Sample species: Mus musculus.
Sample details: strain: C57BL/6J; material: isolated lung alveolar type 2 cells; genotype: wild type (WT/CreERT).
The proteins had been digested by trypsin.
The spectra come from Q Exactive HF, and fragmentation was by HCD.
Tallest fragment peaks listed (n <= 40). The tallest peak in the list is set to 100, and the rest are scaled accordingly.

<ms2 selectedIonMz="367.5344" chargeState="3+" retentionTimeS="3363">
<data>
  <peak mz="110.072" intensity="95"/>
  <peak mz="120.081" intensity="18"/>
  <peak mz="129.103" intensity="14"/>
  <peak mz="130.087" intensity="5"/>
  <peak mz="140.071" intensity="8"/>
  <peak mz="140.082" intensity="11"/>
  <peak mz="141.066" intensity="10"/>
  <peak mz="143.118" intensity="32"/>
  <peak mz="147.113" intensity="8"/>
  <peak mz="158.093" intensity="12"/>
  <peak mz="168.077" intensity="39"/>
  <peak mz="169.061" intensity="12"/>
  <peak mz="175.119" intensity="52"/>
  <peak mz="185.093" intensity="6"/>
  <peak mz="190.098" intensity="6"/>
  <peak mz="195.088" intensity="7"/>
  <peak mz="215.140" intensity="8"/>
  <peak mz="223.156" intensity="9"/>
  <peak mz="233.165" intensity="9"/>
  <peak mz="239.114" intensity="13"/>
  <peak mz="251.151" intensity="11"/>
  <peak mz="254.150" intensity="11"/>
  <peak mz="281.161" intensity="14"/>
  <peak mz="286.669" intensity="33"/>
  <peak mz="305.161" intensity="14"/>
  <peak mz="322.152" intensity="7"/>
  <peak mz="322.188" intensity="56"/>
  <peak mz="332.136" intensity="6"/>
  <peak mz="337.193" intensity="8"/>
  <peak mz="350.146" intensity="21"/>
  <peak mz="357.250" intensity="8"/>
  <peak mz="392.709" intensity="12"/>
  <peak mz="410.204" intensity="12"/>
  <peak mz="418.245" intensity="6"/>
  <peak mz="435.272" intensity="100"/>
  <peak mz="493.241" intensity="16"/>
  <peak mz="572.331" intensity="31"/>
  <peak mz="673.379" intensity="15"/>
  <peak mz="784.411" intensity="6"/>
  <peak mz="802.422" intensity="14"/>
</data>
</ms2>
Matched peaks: 110.072 immonium H, 120.081 immonium F, 158.093 a2, 168.077 b2-18, 169.061 b2-17, 175.119 y1, 223.156 internal HL-28, 239.114 internal TH, 251.151 internal HL, 281.161 b3-18, 286.669 y4^2, 305.161 y2-17, 322.188 y2, 337.193 y5^2, 392.709 y6-18^2, 410.204 b4-18, 418.245 y3-17, 435.272 y3, 572.331 y4, 673.379 y5, 784.411 y6-18, 802.422 y6
Peptide: QGIETHLFR 0.99
Mods: none
Molecular formula: C49H77N15O14
Monoisotopic mass: 1099.5774 Da
Intensity explained: 75%
Protein's organism: Mus musculus
Precursor neutral mass: 1099.581 Da